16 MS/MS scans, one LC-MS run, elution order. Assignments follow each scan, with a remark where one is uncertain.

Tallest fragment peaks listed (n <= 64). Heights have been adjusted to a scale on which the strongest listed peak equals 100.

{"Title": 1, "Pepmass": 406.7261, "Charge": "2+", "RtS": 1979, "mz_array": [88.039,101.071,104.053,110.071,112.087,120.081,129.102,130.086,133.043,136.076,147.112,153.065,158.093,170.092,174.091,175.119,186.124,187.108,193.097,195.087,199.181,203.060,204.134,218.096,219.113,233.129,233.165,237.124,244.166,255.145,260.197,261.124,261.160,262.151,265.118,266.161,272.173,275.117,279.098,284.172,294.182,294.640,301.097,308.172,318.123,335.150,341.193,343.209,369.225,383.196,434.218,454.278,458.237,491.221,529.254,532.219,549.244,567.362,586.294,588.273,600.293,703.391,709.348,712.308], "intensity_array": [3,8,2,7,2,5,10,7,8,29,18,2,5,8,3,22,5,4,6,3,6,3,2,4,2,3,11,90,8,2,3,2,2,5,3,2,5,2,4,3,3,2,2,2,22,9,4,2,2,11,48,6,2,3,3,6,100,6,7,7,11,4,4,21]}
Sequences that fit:
- NMILGHK, probability 0.90
Chemical formula: C35H61N11O9S
Calculated mass: 811.4374 Da
Intensity explained: 11%
Cleavages seen: 5 of 6
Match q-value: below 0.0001
Order not fixed by the main ion series: N1-M2
Assigned peaks:
- y(1)+, 147.112
- y(2)+, 284.172
- y(3)+, 341.193
- y(4)+, 454.278
- y(5)+, 567.362
- y(1)-H2O+, 129.102
- y(1)-NH3+, 130.086
- y(2)-H2O+, 266.161
- a(2)+, 218.096
- M immonium, 104.053
- H immonium, 110.071

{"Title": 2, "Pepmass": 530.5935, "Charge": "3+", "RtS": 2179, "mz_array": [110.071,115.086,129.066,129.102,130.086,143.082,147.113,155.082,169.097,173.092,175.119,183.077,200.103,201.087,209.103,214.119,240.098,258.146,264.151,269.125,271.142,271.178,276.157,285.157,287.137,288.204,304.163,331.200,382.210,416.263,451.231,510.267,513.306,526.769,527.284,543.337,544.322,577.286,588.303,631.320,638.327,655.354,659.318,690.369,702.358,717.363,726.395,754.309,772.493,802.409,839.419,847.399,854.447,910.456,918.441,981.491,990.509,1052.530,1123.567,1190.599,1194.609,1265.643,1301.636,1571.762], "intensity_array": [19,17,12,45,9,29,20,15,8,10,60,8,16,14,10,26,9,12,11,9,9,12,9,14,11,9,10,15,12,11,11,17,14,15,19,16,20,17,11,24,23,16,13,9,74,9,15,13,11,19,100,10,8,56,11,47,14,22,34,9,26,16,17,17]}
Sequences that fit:
- QAAEEAGDKLTAEEK, probability 0.90
Chemical formula: C65H108N18O28
Calculated mass: 1588.7580 Da
Intensity explained: 17%
Cleavages seen: 8 of 14
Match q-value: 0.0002
Order not fixed by the main ion series: Q1-A2, E5-A6, G7-K9, T11-E13
Assigned peaks:
- y(1)+, 147.113
- y(2)+, 276.157
- y(5)+, 577.286
- y(6)+, 690.369
- y(9)+, 990.509
- y(11)+, 1190.599
- b(2)+, 200.103
- b(3)+, 271.142
- y(1)-H2O+, 129.102
- y(1)-NH3+, 130.086
- y(2)-H2O+, 258.146
- y(12)-H2O+, 1301.636
- b(2)-NH3+, 183.077
- b(8)-H2O+, 754.309

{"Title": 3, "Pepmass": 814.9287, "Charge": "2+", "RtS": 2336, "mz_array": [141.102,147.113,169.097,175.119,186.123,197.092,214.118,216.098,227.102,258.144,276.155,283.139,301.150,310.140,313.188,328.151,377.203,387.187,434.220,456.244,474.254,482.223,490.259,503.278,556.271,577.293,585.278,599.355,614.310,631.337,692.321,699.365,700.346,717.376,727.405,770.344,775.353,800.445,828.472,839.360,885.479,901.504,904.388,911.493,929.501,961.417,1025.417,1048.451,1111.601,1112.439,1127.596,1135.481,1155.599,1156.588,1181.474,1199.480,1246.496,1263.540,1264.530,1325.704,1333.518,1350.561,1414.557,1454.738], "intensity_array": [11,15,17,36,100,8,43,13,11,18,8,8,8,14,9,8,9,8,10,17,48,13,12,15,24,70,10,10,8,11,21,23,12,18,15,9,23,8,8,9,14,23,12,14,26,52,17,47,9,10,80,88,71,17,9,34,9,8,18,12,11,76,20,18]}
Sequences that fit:
- VRETLQTTPEPTEK, probability 0.99
Chemical formula: C69H117N19O26
Calculated mass: 1627.8417 Da
Intensity explained: 23%
Cleavages seen: 7 of 13
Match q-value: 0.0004
Order not fixed by the main ion series: V1-L5, P9-E10
Assigned peaks:
- y(1)+, 147.113
- y(2)+, 276.155
- y(3)+, 377.203
- y(4)+, 474.254
- y(6)+, 700.346
- b(5)+, 599.355
- b(6)+, 727.405
- b(8)+, 929.501
- b(10)+, 1155.599
- y(2)-H2O+, 258.144
- y(4)-H2O+, 456.244
- y(5)-H2O+, 585.278
- y(11)-NH3++, 614.310
- b(8)-H2O+, 911.493
- a(8)+, 901.504
- internal TPE-H2O, 310.140
- internal TPE, 328.151

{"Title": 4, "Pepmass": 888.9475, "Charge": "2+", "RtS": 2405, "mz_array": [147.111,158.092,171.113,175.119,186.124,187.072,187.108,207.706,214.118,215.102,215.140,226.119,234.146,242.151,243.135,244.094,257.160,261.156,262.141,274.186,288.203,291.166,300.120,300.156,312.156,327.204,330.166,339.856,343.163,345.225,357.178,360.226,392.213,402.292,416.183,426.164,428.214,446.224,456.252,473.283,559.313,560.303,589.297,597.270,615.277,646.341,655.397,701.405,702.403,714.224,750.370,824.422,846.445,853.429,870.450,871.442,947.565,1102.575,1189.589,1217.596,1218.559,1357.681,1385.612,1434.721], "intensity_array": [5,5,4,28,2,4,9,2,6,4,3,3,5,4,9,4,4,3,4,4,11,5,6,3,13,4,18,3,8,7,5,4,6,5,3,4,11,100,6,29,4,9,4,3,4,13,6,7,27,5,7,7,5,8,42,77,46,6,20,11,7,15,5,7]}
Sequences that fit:
- DVQYAGRPTAASPATGSK, probability 0.90
Chemical formula: C75H121N23O27
Calculated mass: 1775.8802 Da
Intensity explained: 29%
Cleavages seen: 7 of 17
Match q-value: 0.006
Order not fixed by the main ion series: D1-V2, Y4-S12, P13-A14
Assigned peaks:
- y(1)+, 147.111
- y(2)+, 234.146
- y(3)+, 291.166
- y(4)+, 392.213
- y(6)+, 560.303
- y(15)+, 1434.721
- b(2)+, 215.102
- b(3)+, 343.163
- b(12)+, 1217.596
- y(5)-NH3+, 446.224
- a(2)+, 187.108
- a(12)+, 1189.589
- internal SPAT, 357.178
- internal PTAAS, 428.214

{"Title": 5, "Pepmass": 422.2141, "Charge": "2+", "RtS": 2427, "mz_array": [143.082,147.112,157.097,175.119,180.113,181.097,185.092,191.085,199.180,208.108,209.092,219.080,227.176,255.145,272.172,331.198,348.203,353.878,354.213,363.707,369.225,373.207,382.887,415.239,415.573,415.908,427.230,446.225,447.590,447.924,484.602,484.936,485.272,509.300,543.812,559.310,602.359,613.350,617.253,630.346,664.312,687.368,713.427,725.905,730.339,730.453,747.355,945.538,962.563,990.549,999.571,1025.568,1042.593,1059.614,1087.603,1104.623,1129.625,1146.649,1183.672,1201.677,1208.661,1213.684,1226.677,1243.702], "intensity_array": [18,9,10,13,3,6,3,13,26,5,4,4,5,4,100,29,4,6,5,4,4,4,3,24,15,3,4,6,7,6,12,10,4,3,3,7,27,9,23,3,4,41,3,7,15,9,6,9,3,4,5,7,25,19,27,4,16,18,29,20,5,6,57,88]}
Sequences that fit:
- LLDDDPR, probability 0.98
Chemical formula: C35H58N10O14
Calculated mass: 842.4134 Da
Intensity explained: 21%
Cleavages seen: 4 of 6
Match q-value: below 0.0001
Order not fixed by the main ion series: none
Assigned peaks:
- y(1)+, 175.119
- y(2)+, 272.172
- y(5)+, 617.253
- y(6)+, 730.339
- b(2)+, 227.176
- y(2)-NH3+, 255.145
- a(2)+, 199.180

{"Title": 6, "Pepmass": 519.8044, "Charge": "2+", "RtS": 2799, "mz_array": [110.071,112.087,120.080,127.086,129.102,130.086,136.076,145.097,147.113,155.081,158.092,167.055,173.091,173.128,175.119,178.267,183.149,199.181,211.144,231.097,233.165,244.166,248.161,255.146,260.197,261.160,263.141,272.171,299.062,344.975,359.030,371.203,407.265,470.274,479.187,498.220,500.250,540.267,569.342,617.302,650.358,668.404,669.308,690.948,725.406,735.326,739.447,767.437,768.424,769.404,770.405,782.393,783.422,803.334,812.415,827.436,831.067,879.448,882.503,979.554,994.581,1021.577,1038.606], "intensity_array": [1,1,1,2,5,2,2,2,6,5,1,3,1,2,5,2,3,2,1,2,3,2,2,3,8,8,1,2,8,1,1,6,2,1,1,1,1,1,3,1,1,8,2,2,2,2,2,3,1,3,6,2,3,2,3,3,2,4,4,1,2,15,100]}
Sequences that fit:
- RVDVPTVPR, probability 0.90
Chemical formula: C45H79N15O13
Calculated mass: 1037.5982 Da
Intensity explained: 52%
Cleavages seen: 6 of 8
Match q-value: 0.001
Order not fixed by the main ion series: P5-V7
Assigned peaks:
- y(1)+, 175.119
- y(2)+, 272.171
- y(5)+, 569.342
- y(6)+, 668.404
- y(7)+, 783.422
- y(8)+, 882.503
- b(3)+, 371.203
- b(4)+, 470.274
- b(7)+, 767.437
- y(1)-NH3+, 158.092
- y(2)-NH3+, 255.146
- b(6)-H2O+, 650.358
- a(7)+, 739.447
- p+, 1038.606
- R-NH3 immonium, 112.087

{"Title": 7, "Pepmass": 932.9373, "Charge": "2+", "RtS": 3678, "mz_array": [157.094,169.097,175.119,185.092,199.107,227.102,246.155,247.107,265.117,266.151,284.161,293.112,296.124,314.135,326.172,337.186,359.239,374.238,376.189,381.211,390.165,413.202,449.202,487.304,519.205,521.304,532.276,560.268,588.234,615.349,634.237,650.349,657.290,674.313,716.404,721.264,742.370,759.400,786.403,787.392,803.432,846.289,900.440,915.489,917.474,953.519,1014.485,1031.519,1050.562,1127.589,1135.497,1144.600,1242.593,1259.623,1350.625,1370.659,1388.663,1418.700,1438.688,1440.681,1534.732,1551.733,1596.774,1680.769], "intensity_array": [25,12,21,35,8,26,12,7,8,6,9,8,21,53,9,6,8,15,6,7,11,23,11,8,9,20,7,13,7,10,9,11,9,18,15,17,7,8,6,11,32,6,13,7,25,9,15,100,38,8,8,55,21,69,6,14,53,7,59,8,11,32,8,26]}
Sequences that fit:
- SPEYEDLNNSTQQLAR, probability 0.99
Chemical formula: C77H121N23O31
Calculated mass: 1863.8599 Da
Intensity explained: 67%
Cleavages seen: 14 of 15
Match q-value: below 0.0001
Order not fixed by the main ion series: S1-P2
Assigned peaks:
- y(1)+, 175.119
- y(2)+, 246.155
- y(3)+, 359.239
- y(4)+, 487.304
- y(5)+, 615.349
- y(6)+, 716.404
- y(7)+, 803.432
- y(8)+, 917.474
- y(9)+, 1031.519
- y(10)+, 1144.600
- y(11)+, 1259.623
- y(12)+, 1388.663
- y(13)+, 1551.733
- y(14)+, 1680.769
- b(2)+, 185.092
- b(3)+, 314.135
- b(6)+, 721.264
- y(7)-NH3+, 786.403
- y(8)-NH3+, 900.440
- y(9)-NH3+, 1014.485
- y(10)-NH3+, 1127.589
- y(11)-NH3+, 1242.593
- y(12)-H2O+, 1370.659
- b(3)-H2O+, 296.124
- b(5)-H2O+, 588.234
- a(2)+, 157.094
- internal PE-CO, 199.107
- internal PE, 227.102
- internal EY-CO, 265.117
- internal EY, 293.112
- internal PEY, 390.165
- internal PEYE, 519.205
- internal PEYED, 634.237

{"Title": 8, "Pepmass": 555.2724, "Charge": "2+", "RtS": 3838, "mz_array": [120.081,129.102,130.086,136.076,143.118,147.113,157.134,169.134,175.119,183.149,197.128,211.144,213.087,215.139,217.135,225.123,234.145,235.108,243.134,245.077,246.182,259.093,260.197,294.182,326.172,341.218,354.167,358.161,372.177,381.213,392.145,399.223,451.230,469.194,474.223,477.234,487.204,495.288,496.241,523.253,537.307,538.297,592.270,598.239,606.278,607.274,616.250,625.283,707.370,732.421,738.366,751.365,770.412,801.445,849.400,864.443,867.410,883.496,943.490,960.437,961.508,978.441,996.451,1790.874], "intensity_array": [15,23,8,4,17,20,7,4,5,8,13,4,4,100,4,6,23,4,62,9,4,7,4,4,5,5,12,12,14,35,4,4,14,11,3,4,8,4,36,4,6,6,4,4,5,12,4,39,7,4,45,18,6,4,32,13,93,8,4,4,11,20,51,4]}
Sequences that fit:
- LEELEDFSK, probability 0.99
Chemical formula: C49H76N10O19
Calculated mass: 1108.5288 Da
Intensity explained: 74%
Cleavages seen: 8 of 8
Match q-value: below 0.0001
Order not fixed by the main ion series: none
Assigned peaks:
- y(1)+, 147.113
- y(2)+, 234.145
- y(3)+, 381.213
- y(4)+, 496.241
- y(5)+, 625.283
- y(6)+, 738.366
- y(7)+, 867.410
- y(8)+, 996.451
- b(2)+, 243.134
- b(3)+, 372.177
- y(1)-H2O+, 129.102
- y(1)-NH3+, 130.086
- y(5)-H2O+, 607.274
- y(7)-H2O+, 849.400
- y(8)-H2O+, 978.441
- b(2)-H2O+, 225.123
- b(3)-H2O+, 354.167
- a(2)+, 215.139
- internal FS, 235.108
- internal ED, 245.077
- internal EE, 259.093
- internal LED, 358.161
- internal EDF, 392.145
- internal ELED, 487.204
- F immonium, 120.081

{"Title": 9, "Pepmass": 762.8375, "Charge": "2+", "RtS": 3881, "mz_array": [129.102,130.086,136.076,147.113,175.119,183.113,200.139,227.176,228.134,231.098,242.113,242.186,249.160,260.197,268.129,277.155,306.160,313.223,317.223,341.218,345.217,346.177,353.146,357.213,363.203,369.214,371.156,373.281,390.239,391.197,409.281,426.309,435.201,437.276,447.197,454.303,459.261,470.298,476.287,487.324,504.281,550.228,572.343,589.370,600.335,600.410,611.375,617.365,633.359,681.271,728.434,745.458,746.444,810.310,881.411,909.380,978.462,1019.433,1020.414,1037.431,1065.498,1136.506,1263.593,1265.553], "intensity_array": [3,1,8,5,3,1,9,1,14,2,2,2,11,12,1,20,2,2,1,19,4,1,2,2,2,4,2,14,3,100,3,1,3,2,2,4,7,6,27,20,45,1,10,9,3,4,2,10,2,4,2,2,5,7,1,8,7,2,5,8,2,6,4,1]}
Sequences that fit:
- GTTEVQVEMDEMR, probability 0.90
Chemical formula: C60H101N17O25S2
Calculated mass: 1523.6596 Da
Intensity explained: 12%
Cleavages seen: 10 of 12
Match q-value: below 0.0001
Order not fixed by the main ion series: G1-T3
Assigned peaks:
- y(1)+, 175.119
- y(2)+, 306.160
- y(3)+, 435.201
- y(4)+, 550.228
- y(5)+, 681.271
- y(6)+, 810.310
- y(7)+, 909.380
- y(8)+, 1037.431
- y(9)+, 1136.506
- y(10)+, 1265.553
- y(8)-H2O+, 1019.433
- y(8)-NH3+, 1020.414
- b(3)-H2O+, 242.113
- b(4)-H2O+, 371.156

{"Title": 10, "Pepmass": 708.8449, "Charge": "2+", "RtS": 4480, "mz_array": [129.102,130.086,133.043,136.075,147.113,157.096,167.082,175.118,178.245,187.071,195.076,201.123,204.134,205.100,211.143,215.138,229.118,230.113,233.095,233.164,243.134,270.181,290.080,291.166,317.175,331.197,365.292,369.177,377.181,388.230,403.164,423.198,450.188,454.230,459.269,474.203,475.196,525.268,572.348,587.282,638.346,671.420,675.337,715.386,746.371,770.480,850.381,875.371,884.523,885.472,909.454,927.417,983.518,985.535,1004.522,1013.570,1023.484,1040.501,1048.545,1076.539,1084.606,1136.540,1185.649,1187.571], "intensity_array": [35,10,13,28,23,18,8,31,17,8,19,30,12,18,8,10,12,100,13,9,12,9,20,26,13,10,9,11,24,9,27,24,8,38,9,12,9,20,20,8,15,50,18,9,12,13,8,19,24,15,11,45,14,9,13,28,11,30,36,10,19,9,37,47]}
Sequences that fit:
- TQFIC[Carbamidomethyl]ELAYSGK, probability 0.99
Chemical formula: C63H97N15O20S
Calculated mass: 1415.6755 Da
Intensity explained: 41%
Cleavages seen: 9 of 11
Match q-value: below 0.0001
Order not fixed by the main ion series: T1-Q2, C5-E6
Assigned peaks:
- y(1)+, 147.113
- y(2)+, 204.134
- y(3)+, 291.166
- y(4)+, 454.230
- y(5)+, 525.268
- y(6)+, 638.346
- y(8)+, 927.417
- y(9)+, 1040.501
- y(10)+, 1187.571
- b(2)+, 230.113
- b(3)+, 377.181
- y(1)-H2O+, 129.102
- y(1)-NH3+, 130.086
- y(9)-NH3+, 1023.484
- internal IC[Carbamidomethyl]E, 403.164
- internal C[Carbamidomethyl]ELA, 474.203
- C(cam) immonium, 133.043
- Y immonium, 136.075

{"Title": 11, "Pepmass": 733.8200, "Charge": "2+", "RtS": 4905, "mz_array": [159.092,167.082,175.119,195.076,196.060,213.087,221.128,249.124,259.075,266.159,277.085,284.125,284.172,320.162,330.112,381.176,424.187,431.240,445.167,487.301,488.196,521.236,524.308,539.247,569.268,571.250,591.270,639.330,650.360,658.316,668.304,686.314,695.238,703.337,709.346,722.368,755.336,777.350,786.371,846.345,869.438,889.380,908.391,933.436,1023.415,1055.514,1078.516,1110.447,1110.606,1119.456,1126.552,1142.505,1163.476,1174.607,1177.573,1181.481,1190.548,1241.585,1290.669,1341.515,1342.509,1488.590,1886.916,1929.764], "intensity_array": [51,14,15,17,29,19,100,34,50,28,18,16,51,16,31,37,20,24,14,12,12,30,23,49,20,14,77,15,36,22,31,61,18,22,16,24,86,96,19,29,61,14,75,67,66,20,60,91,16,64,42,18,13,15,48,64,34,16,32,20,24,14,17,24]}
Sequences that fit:
- EM[Oxidation]AWFM[Oxidation]DTYIK, probability 0.90
Chemical formula: C67H95N13O20S2
Calculated mass: 1465.6258 Da
Intensity explained: 22%
Cleavages seen: 5 of 10
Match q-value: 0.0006
Order not fixed by the main ion series: E1-M2, A3-W4, T8-K11
Assigned peaks:
- y(4)+, 524.308
- y(5)+, 639.330
- y(6)+, 786.371
- y(7)+, 933.436
- y(9)+, 1190.548
- b(2)+, 277.085
- y(6)-CH4SO+, 722.368
- y(7)-CH4SO+, 869.438
- y(8)-CH4SO+, 1055.514
- y(9)-CH4SO+, 1126.552
- b(2)-CH4SO+, 213.087
- b(2)-H2O+, 259.075
- b(3)-CH4SO+, 284.125
- b(3)-H2O+, 330.112
- W immonium, 159.092
Probably mixed in: GDPPADGTFC[Carbamidomethyl]ASDMWC[Carbamidomethyl]FHK (3+, m/z 733.63): y(2)+ 284.172, y(3)+ 431.240, y(4)+ 591.270, y(5)+ 777.350, y(6)+ 908.391, y(7)+ 1023.415, y(8)+ 1110.447, y(9)+ 1181.481, y(10)+ 1341.515, y(11)+ 1488.590, y(16)+ 1929.764

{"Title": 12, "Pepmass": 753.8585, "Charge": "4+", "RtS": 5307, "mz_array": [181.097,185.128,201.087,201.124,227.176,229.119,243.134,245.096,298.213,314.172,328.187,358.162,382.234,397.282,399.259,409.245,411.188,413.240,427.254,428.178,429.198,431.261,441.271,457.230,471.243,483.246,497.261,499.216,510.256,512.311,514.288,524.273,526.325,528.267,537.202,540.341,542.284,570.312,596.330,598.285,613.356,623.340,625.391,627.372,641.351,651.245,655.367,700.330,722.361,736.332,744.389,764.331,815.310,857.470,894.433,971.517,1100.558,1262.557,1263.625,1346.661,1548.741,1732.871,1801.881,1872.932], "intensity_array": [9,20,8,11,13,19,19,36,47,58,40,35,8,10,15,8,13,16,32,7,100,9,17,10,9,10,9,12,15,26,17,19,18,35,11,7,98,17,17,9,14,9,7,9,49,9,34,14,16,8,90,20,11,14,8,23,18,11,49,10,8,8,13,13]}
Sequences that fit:
- LVHTAENEFLQEHLASAIANC[Carbamidomethyl]C[Carbamidomethyl]NWGK, probability 0.60
Assigned peaks:
- b(8)+, 894.433
- b(13)+, 1548.741
- b(15)+, 1732.871
- y(11)-H2O+, 1262.557
- b(16)-H2O+, 1801.881
- b(17)-H2O+, 1872.932

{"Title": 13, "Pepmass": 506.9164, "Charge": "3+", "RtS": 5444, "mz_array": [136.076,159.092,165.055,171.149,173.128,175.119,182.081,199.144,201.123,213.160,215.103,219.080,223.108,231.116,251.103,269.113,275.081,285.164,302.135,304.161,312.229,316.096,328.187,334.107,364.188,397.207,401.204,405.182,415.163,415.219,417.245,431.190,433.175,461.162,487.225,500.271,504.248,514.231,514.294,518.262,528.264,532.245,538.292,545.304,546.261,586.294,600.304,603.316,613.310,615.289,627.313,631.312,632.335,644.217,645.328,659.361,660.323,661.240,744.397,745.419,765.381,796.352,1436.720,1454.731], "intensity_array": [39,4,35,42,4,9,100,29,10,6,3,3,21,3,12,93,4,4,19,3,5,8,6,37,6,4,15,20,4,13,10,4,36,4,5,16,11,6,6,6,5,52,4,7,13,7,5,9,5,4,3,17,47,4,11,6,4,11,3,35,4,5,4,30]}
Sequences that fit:
- AEC[Carbamidomethyl]NWLLSQIER, probability 0.90
Chemical formula: C65H103N19O21S
Calculated mass: 1517.7297 Da
Intensity explained: 14%
Cleavages seen: 7 of 11
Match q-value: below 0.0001
Order not fixed by the main ion series: A1-W5
Assigned peaks:
- y(1)+, 175.119
- y(2)+, 304.161
- y(3)+, 417.245
- y(4)+, 545.304
- y(5)+, 632.335
- y(6)+, 745.419
- b(5)+, 661.240
- b(5)-NH3+, 644.217
- W immonium, 159.092

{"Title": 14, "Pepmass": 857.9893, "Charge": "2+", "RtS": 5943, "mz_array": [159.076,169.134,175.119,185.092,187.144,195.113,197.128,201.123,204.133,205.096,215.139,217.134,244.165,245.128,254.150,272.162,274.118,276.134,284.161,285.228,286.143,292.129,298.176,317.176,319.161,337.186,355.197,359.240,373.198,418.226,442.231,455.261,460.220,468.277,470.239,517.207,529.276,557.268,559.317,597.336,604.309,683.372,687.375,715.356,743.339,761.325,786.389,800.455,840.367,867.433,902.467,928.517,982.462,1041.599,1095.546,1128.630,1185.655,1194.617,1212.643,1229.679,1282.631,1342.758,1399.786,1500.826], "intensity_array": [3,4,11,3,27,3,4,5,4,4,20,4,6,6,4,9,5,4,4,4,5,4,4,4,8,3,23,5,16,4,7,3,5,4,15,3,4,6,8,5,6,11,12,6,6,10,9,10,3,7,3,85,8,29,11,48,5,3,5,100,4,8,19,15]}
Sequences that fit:
- TLTGITSLAGLQAELAR, probability 0.99
Chemical formula: C74H131N21O25
Calculated mass: 1713.9625 Da
Intensity explained: 66%
Cleavages seen: 12 of 16
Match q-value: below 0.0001
Order not fixed by the main ion series: T1-L2, A9-G10, A13-E14, L15-A16
Assigned peaks:
- y(1)+, 175.119
- y(3)+, 359.240
- y(5)+, 559.317
- y(6)+, 687.375
- y(7)+, 800.455
- y(9)+, 928.517
- y(10)+, 1041.599
- y(11)+, 1128.630
- y(12)+, 1229.679
- y(13)+, 1342.758
- y(14)+, 1399.786
- y(15)+, 1500.826
- b(2)+, 215.139
- y(12)-NH3+, 1212.643
- b(2)-H2O+, 197.128
- b(3)-H2O+, 298.176
- b(4)-H2O+, 355.197
- b(5)-H2O+, 468.277
- a(2)+, 187.144
- internal TG, 159.076
- internal SL, 201.123
- internal LTG-H2O, 254.150
- internal LTG, 272.162

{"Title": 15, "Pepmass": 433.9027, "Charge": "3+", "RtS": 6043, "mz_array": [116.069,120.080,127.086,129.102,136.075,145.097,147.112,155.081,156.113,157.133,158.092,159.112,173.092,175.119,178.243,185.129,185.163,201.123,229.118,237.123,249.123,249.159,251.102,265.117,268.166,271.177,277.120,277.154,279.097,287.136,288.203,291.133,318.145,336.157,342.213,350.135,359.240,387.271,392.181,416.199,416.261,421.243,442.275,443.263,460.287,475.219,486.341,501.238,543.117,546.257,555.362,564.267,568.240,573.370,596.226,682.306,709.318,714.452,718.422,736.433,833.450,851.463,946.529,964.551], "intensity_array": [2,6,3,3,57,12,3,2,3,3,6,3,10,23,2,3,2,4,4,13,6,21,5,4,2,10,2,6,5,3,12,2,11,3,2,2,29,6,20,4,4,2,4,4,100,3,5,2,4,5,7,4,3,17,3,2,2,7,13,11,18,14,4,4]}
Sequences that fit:
- ATYLDYLTALR, probability 0.99
Chemical formula: C60H94N14O18
Calculated mass: 1298.6871 Da
Intensity explained: 84%
Cleavages seen: 9 of 10
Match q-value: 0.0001
Order not fixed by the main ion series: A1-T2
Assigned peaks:
- y(1)+, 175.119
- y(2)+, 288.203
- y(3)+, 359.240
- y(4)+, 460.287
- y(5)+, 573.370
- y(6)+, 736.433
- y(7)+, 851.463
- y(8)+, 964.551
- b(2)+, 173.092
- b(3)+, 336.157
- b(5)+, 564.267
- y(1)-NH3+, 158.092
- y(2)-NH3+, 271.177
- y(3)-NH3+, 342.213
- y(4)-H2O+, 442.275
- y(4)-NH3+, 443.263
- y(5)-H2O+, 555.362
- y(6)-H2O+, 718.422
- y(7)-H2O+, 833.450
- y(8)-H2O+, 946.529
- b(2)-H2O+, 155.081
- b(3)-H2O+, 318.145
- b(5)-H2O+, 546.257
- b(6)-H2O+, 709.318
- a(2)+, 145.097
- internal AL-CO, 157.133
- internal AL, 185.129
- internal LD-CO, 201.123
- internal LD, 229.118
- internal TY-CO, 237.123
- internal YL-CO, 249.159
- internal DY-CO, 251.102
- internal TY, 265.117
- internal YL, 277.154
- internal DY, 279.097
- internal YLD, 392.181
- Y immonium, 136.075

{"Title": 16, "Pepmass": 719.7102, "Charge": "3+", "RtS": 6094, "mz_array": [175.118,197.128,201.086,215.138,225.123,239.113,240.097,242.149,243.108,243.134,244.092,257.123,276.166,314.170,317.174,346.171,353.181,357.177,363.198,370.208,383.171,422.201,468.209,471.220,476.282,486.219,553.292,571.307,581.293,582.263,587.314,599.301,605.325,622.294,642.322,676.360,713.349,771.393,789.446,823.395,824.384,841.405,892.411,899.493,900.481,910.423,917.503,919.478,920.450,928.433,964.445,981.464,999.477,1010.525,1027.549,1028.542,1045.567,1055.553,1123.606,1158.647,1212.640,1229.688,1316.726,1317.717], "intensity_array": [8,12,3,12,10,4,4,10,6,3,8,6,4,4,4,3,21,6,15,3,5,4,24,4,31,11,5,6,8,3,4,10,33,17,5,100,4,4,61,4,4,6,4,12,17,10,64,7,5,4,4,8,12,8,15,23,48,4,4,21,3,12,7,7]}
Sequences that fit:
- ELQDINQSALQQLAELSTR, probability 0.99
Chemical formula: C90H153N27O34
Calculated mass: 2156.1073 Da
Intensity explained: 86%
Cleavages seen: 16 of 18
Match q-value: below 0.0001
Order not fixed by the main ion series: E1-L2, Q3-D4
Assigned peaks:
- y(1)+, 175.118
- y(2)+, 276.166
- y(3)+, 363.198
- y(4)+, 476.282
- y(5)+, 605.325
- y(6)+, 676.360
- y(7)+, 789.446
- y(8)+, 917.503
- y(9)+, 1045.567
- y(10)+, 1158.647
- y(11)+, 1229.688
- y(12)+, 1316.726
- b(2)+, 243.134
- b(4)+, 486.219
- b(5)+, 599.301
- b(6)+, 713.349
- b(7)+, 841.405
- b(8)+, 928.433
- b(9)+, 999.477
- y(3)-NH3+, 346.171
- y(5)-H2O+, 587.314
- y(8)-H2O+, 899.493
- y(8)-NH3+, 900.481
- y(9)-H2O+, 1027.549
- y(9)-NH3+, 1028.542
- y(14)-NH3++, 771.393
- b(2)-H2O+, 225.123
- b(3)-H2O+, 353.181
- b(4)-H2O+, 468.209
- b(5)-H2O+, 581.293
- b(7)-H2O+, 823.395
- b(7)-NH3+, 824.384
- b(8)-H2O+, 910.423
- b(9)-H2O+, 981.464
- a(2)+, 215.138
- a(5)+, 571.307
- internal AE, 201.086
- internal LQ, 242.149
- internal NQ, 243.108
- internal QD, 244.092
- internal QQ, 257.123
- internal LAE, 314.170
- internal LQD, 357.177
- internal LQQ, 370.208
- internal QDIN, 471.220

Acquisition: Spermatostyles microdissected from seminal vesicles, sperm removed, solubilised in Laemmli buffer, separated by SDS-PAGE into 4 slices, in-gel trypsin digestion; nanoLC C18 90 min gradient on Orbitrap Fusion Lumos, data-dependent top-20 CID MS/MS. Sample details: organism: Cuerna striata; material: spermatostyles (pooled from several males); extract: SDS-PAGE gel slice, in-gel tryptic digest; fraction: gel slice 2. The peptides result from digestion with trypsin. Recorded on Orbitrap Fusion Lumos.